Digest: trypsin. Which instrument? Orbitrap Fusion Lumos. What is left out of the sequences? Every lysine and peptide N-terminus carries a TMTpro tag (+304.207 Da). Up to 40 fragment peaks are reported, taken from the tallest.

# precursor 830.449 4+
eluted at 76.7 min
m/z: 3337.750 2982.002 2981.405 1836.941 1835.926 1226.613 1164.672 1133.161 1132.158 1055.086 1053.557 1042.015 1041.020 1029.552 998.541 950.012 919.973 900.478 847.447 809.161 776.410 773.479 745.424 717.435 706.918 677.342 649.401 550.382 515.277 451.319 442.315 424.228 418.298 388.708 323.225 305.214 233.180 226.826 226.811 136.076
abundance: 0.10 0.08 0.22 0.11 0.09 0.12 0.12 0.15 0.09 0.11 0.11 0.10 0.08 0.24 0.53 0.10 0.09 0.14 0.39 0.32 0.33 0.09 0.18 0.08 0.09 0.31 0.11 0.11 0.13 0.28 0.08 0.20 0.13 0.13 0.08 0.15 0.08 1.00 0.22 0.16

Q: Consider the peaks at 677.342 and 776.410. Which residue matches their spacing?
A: Taking the difference yields 99.068, in agreement with valine (V), residue mass 99.068.

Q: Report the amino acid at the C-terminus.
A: Lysine (K)

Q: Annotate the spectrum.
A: 451.319 y1 | 442.315 y2^2+ | 649.401 y6^2+ | 706.918 y7^2+ | 900.478 y10^2+ | 950.012 y11^2+ | 998.541 y12^2+ | 1055.086 y13^2+ | 677.342 b4 | 776.410 b5 | 847.447 b6 | 1029.552 b8-H2O | 136.076 Y immonium | 305.214 whole tag

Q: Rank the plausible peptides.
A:
  EGADVAISYLPVEEEDAQ[Deamidated]DVKK (confidence 90%)

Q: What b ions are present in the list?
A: b4, b5 and b6.